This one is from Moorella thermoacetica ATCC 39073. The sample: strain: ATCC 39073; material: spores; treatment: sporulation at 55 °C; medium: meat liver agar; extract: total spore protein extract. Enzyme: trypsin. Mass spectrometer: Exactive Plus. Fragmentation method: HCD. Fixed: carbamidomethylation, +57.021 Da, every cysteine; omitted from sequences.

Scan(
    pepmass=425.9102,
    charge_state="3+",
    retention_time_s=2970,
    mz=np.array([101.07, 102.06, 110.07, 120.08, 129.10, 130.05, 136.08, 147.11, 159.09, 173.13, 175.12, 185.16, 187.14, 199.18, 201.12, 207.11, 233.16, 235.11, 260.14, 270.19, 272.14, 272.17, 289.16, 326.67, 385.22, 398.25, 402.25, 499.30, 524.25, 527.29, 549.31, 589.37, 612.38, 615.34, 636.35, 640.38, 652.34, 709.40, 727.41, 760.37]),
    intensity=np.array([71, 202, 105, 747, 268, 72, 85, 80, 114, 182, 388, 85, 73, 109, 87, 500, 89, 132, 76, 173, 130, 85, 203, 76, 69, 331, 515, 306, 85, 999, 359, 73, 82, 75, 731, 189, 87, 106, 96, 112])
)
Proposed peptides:
* RLQELSFLNR, 99%
Modifications: none
Bond coverage: 8 of 9
Precursor neutral mass: 1274.709 Da
Order taken from the database: R1-L2
Fragment matches: imm(Q) at 101.07; imm(E) at 102.06; imm(F) at 120.08; int LS-CO at 173.13; y1 at 175.12; int LS at 201.12; int SF-CO at 207.11; int SF at 235.11; b2 at 270.19; y2-NH3 at 272.14; y2 at 289.16; y3-NH3 at 385.22; b3 at 398.25; y3 at 402.25; a4 at 499.30; b4 at 527.29; y4 at 549.31; a5 at 612.38; y5 at 636.35; b5 at 640.38; b6-H2O at 709.40; b6 at 727.41